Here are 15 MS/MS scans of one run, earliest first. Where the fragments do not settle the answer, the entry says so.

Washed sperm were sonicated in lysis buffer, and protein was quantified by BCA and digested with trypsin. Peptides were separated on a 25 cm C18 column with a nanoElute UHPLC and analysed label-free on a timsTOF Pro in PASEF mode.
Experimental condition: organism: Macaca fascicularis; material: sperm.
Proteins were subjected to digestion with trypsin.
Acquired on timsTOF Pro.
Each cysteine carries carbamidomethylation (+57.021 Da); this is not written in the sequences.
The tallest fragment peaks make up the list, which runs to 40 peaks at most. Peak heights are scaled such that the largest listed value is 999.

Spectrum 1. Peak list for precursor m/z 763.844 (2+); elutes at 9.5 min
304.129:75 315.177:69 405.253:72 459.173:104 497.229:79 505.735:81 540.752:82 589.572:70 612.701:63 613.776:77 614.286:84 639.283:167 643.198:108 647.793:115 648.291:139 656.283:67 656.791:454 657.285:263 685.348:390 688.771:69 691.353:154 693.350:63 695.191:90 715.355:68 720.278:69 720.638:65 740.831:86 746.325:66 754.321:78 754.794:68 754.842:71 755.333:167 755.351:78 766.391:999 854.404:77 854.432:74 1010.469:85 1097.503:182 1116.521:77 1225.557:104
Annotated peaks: none
Best match: no peptide assigned
Observed mass: 1525.673 Da

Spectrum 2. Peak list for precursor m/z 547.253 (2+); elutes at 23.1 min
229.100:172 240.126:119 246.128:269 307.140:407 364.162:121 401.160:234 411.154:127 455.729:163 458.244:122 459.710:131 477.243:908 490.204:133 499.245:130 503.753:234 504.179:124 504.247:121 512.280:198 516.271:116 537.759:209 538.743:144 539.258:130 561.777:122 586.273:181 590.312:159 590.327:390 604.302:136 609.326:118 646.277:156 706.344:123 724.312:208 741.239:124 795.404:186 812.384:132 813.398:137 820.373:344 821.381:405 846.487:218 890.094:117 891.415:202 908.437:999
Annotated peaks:
307.140 → y2
477.243 → y4
590.327 → y5
820.373 → y7
246.128 → a2
401.160 → int(N[Deamidated]DIG)
Best match: CLN[Deamidated]DIGICK
Probability: 85%
Other contenders: nothing close
PTMs: deamidation on N3 | Calculated mass: 1092.4944 Da | Intensity explained: 29% | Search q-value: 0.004 | Observed mass: 1092.491 Da

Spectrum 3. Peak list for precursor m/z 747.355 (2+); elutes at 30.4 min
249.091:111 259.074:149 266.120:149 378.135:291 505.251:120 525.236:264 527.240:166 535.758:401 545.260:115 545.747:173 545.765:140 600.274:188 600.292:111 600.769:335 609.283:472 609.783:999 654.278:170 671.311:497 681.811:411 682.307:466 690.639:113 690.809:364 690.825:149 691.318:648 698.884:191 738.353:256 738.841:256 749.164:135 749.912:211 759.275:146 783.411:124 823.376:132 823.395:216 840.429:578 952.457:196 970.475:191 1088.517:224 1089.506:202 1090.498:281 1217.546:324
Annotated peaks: none
Best match: no peptide assigned
Observed mass: 1492.695 Da

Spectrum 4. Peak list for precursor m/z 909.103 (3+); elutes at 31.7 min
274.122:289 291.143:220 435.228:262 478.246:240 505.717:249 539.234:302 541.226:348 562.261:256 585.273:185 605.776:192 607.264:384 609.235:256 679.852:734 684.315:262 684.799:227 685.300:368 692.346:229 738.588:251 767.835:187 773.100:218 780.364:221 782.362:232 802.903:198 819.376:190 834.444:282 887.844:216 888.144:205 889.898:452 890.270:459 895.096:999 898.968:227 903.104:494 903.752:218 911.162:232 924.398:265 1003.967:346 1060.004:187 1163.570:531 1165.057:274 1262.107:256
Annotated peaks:
478.246 → y3
679.852 → y11^2
274.122 → b2
539.234 → b4
684.315 → b12^2
782.362 → b14^2
889.898 → b16^2
1060.004 → b19^2
903.104 → p-H2O^3
Best match: LCQHFEAVHSGTPVTNNLLEKCK[Carbamyl]
Probability: 20%
Other contenders: LCQHFEAVHSGTPVTNNLLEK[Carbamyl]CK (15%)
Observed mass: 2724.287 Da

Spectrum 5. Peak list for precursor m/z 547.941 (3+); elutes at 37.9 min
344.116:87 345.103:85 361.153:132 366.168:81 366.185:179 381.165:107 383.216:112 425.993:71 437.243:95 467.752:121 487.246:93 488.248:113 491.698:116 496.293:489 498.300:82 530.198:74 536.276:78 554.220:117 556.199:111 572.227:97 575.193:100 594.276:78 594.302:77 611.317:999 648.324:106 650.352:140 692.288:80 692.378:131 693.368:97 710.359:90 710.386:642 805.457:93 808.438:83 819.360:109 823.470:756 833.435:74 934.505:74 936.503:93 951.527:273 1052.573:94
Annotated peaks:
496.293 → y4
611.317 → y5
710.386 → y6
823.470 → y7
951.527 → y8
1052.573 → y9
366.185 → y3-NH3
692.378 → y6-H2O
805.457 → y7-H2O
934.505 → y8-NH3
467.752 → y8-NH3^2
572.227 → b5-H2O
Best match: TEVN[Ammonia-loss]YTQLVDLHAR
Probability: 70%
Other contenders: nothing close
Observed mass: 1640.801 Da

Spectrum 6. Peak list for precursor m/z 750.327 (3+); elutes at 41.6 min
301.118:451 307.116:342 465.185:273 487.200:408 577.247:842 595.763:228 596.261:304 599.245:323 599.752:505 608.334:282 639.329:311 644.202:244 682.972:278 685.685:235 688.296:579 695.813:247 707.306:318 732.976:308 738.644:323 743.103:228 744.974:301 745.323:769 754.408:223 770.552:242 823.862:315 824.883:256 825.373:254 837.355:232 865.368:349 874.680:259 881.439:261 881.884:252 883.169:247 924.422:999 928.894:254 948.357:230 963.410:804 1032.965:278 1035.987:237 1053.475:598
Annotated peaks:
577.247 → y5
924.422 → y8
1053.475 → y9
595.763 → y10^2
695.813 → y12^2
881.884 → y15^2
963.410 → y16^2
688.296 → y17^3
487.200 → b3
865.368 → b14^2
596.261 → y10^2 M+1
Best match: WHYN[Deamidated]EQSLHESLFGEESR
Probability: 45%
Other contenders: WHYNEQ[Deamidated]SLHESLFGEESR (45%)
Observed mass: 2247.959 Da

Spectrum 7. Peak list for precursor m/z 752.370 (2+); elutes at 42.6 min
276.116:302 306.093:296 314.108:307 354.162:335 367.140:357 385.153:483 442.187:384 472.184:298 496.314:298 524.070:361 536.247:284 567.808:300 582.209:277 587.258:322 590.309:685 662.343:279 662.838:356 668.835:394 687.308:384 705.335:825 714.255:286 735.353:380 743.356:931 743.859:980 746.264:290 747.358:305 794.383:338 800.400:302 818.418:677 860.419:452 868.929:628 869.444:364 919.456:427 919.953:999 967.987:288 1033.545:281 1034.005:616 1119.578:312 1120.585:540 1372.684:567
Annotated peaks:
590.309 → y6
705.335 → y7
818.418 → y8
1119.578 → y11
1372.684 → y14
385.153 → b4
472.184 → b5
367.140 → b4-H2O
743.356 → p-H2O^2
743.859 → p-NH3^2
Best match: MQ[Ammonia-loss]AASTLIDGLSGEK
Probability: 35%
Other contenders: nothing close
Observed mass: 1502.725 Da

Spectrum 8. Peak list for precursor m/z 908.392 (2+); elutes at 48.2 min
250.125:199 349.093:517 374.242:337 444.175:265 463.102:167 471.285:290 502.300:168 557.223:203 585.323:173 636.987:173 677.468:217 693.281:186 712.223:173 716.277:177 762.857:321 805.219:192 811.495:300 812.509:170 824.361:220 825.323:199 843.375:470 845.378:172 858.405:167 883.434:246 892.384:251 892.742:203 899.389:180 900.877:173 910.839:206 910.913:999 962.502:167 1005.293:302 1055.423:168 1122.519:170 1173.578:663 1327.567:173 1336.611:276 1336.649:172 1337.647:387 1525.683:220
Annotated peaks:
374.242 → y3
471.285 → y4
585.323 → y5
811.495 → y7
1173.578 → y10
1336.649 → y11
762.857 → y13^2
349.093 → b3
1005.293 → b8
899.389 → p-H2O^2
Best match: MCGMYCSDLLNPNLK
Probability: 85%
Other contenders: nothing close
PTMs: only the fixed ones | Calculated mass: 1814.7824 Da | Intensity explained: 31% | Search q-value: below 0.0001 | Observed mass: 1814.769 Da

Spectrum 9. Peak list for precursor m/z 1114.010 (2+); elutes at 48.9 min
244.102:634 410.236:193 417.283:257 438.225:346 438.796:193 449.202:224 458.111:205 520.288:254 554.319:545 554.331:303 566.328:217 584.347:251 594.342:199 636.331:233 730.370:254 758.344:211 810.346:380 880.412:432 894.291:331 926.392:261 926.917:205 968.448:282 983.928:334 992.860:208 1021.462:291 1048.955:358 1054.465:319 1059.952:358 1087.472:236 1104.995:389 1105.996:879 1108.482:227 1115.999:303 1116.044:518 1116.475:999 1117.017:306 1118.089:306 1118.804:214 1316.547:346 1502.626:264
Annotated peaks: none
Best match: no peptide assigned
Observed mass: 2226.005 Da

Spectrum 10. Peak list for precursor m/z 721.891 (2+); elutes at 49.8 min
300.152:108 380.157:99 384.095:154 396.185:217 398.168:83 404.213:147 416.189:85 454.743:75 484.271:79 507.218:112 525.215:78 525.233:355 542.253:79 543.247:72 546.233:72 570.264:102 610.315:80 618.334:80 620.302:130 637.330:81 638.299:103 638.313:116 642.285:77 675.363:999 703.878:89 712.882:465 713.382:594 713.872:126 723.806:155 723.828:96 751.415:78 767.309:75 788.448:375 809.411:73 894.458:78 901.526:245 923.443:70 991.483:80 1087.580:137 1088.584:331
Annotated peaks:
404.213 → y4
618.334 → y6
675.363 → y7
788.448 → y8
901.526 → y9
1087.580 → y11
542.253 → b5
396.185 → b4-NH3
525.233 → b5-NH3
637.330 → b6-H2O
638.313 → b6-NH3
712.882 → p-H2O^2
713.382 → p-NH3^2
300.152 → int(LGE)
Best match: QNLGELIGTLN[Deamidated]AAK
Probability: 85%
Other contenders: nothing close
PTMs: deamidation on N11 | Calculated mass: 1441.7777 Da | Intensity explained: 60% | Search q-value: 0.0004 | Observed mass: 1441.767 Da

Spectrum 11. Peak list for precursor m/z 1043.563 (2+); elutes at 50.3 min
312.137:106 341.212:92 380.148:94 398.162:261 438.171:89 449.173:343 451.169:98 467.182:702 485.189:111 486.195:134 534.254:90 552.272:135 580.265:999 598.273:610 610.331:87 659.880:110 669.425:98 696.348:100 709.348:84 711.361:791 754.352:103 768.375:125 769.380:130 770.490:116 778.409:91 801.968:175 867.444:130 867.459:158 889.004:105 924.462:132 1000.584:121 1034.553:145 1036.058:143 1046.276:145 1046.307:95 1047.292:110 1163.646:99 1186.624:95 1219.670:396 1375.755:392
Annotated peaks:
669.425 → y6
770.490 → y7
1219.670 → y11
610.331 → y11^2
659.880 → y12^2
1375.755 → y13
398.162 → b4
485.189 → b5
598.273 → b6
711.361 → b7
768.375 → b8
867.459 → b9
924.462 → b10
380.148 → b4-H2O
467.182 → b5-H2O
580.265 → b6-H2O
1034.553 → p-H2O^2
Best match: VN[Ammonia-loss]NSSLIGVGYTQTLRPGVK
Probability: 20%
Other contenders: VNN[Ammonia-loss]SSLIGVGYTQTLRPGVK (20%)
Observed mass: 2085.111 Da

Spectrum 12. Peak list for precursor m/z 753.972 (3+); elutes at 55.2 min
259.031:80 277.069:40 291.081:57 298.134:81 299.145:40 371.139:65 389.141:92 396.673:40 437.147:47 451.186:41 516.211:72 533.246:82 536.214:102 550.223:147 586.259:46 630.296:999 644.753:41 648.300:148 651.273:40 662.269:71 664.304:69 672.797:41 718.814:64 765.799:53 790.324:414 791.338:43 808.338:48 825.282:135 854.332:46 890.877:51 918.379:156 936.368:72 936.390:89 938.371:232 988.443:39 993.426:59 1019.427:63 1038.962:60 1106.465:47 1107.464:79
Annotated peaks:
533.246 → y5
630.296 → y6
790.324 → y7
918.379 → y8
1019.427 → y9
1106.465 → y10
936.390 → y16^2
389.141 → b3
536.214 → b4
825.282 → b6
938.371 → b7
516.211 → y5-NH3
451.186 → y8-NH3^2
854.332 → y15-NH3^2
371.139 → b3-H2O
437.147 → int(FCE)
Best match: DCIFCELTDSTQCPGT[Dehydrated]SMR
Probability: 50%
Other contenders: DCIFCELTDSTQCPGTS[Dehydrated]MR (35%)
Observed mass: 2258.894 Da

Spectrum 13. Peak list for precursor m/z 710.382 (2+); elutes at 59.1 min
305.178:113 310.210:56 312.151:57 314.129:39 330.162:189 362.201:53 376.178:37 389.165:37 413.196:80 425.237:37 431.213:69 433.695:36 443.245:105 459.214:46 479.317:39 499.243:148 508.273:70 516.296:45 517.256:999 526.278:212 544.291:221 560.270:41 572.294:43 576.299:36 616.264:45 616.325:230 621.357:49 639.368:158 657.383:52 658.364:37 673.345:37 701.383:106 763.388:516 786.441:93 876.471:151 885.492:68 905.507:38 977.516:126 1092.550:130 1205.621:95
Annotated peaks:
305.178 → y3
517.256 → y5
616.325 → y6
763.388 → y7
876.471 → y8
977.516 → y9
1092.550 → y10
1205.621 → y11
443.245 → b4
544.291 → b5
657.383 → b6
499.243 → y5-H2O
310.210 → b3-H2O
425.237 → b4-H2O
526.278 → b5-H2O
639.368 → b6-H2O
786.441 → b7-H2O
885.492 → b8-H2O
516.296 → a5
701.383 → p-H2O^2
312.151 → int(VPN[Deamidated])
314.129 → int(PN[Deamidated]T)
330.162 → int(TLD)
362.201 → int(TIF)
413.196 → int(VPN[Deamidated]T)
Best match: LTLDTIFVPN[Deamidated]TGK
Probability: 98%
Other contenders: nothing close
PTMs: deamidation on N10 | Calculated mass: 1418.7657 Da | Intensity explained: 86% | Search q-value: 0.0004 | Observed mass: 1418.749 Da

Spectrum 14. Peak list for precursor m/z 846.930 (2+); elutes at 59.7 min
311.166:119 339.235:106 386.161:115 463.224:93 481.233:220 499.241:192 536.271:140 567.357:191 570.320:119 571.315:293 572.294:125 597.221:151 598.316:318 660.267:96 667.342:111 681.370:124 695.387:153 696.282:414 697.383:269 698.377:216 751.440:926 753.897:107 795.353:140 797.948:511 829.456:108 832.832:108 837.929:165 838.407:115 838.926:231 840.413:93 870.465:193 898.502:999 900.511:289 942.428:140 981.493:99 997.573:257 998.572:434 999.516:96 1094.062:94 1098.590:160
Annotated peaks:
567.357 → y5
751.440 → y7
898.502 → y8
997.573 → y9
597.221 → b5
696.282 → b6
795.353 → b7
942.428 → b8
386.161 → b4-H3PO4
499.241 → b5-H3PO4
598.316 → b6-H3PO4
697.383 → b7-H3PO4
797.948 → p-H3PO4^2
837.929 → p-H2O^2
838.407 → p-NH3^2
Best match: TSQS[Phospho]LVVFPSHLLGK
Probability: 60%
Other contenders: TS[Phospho]QSLVVFPSHLLGK (25%)
Observed mass: 1691.845 Da

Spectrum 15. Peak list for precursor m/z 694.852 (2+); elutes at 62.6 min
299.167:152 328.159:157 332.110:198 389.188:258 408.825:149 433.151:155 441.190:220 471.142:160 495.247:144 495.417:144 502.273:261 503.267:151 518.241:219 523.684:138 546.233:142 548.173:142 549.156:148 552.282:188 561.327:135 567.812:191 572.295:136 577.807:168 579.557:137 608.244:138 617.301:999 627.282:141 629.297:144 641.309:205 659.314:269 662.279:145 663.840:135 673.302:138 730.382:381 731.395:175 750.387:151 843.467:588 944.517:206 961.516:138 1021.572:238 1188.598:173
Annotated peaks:
389.188 → y3
502.273 → y4
617.301 → y5
730.382 → y6
843.467 → y7
944.517 → y8
546.233 → b5
659.314 → b6
629.297 → y11-H2O^2
641.309 → b6-H2O
518.241 → a5
433.151 → int(SDET)
Best match: LSDETLIDIMT[Dehydrated]R
Probability: 85%
Other contenders: nothing close
PTMs: dehydration on T11 | Calculated mass: 1387.7017 Da | Intensity explained: 46% | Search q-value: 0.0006 | Observed mass: 1387.689 Da